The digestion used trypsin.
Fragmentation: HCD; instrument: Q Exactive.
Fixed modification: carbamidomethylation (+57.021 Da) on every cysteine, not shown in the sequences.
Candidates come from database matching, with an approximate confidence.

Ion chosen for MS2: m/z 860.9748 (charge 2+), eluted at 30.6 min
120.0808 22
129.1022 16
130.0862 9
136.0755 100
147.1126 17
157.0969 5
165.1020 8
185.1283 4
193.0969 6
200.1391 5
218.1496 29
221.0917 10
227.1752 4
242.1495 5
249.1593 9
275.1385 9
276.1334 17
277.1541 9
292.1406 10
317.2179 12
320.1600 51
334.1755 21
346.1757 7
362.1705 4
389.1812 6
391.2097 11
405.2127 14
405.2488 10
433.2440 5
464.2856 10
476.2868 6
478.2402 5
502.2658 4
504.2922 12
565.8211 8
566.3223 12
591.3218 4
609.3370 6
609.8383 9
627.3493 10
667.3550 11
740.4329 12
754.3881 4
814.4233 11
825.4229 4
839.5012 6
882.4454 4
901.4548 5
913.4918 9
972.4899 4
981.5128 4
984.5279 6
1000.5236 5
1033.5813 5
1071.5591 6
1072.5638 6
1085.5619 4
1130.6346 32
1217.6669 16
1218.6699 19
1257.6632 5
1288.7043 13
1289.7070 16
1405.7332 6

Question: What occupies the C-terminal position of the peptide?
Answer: K, that is, lysine.

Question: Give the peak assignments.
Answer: 147.1126 y1, 218.1496 y2, 317.2179 y3, 464.2856 y4, 627.3493 y5, 740.4329 y6, 839.5012 y7, 1033.5813 y9, 1130.6346 y10, 565.8211 y10++, 1217.6669 y11, 609.3370 y11++, 1288.7043 y12, 157.0969 b2, 320.1600 b3, 433.2440 b4, 882.4454 b9, 981.5128 b10, 1257.6632 b12, 130.0862 y1-NH3, 200.1391 y2-H2O, 129.1022 a2, 405.2488 a4, 185.1283 internal LA, 193.0969 internal GY-CO, 221.0917 internal GY, 249.1593 internal YL-CO, 277.1541 internal YL, 292.1406 internal PGH, 334.1755 internal GYL, 391.2097 internal PGHV, 405.2127 internal GYLA, 504.2922 internal PGHVL, 667.3550 internal PGHVLY, 120.0808 imm(F), 136.0755 imm(Y), 566.3223 y10++ iso1, 609.8383 y11++ iso1, 1218.6699 y11 iso1, 1289.7070 y12 iso1

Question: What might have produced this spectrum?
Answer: VGYLASPGHVLYFVAK, 99%

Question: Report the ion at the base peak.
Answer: The m/z 136.0755 peak is imm(Y), meaning the immonium ion of tyrosine.

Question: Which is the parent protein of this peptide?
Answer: Extracellular solute-binding protein family 3 (Cthe_2789, A3DJ59, Acetivibrio thermocellus), residues 52 to 67.

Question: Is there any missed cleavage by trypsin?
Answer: No.

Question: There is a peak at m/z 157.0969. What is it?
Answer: The ion at m/z 157.0969 is b2, corresponding to the first 2 residues (VG), charge 1+.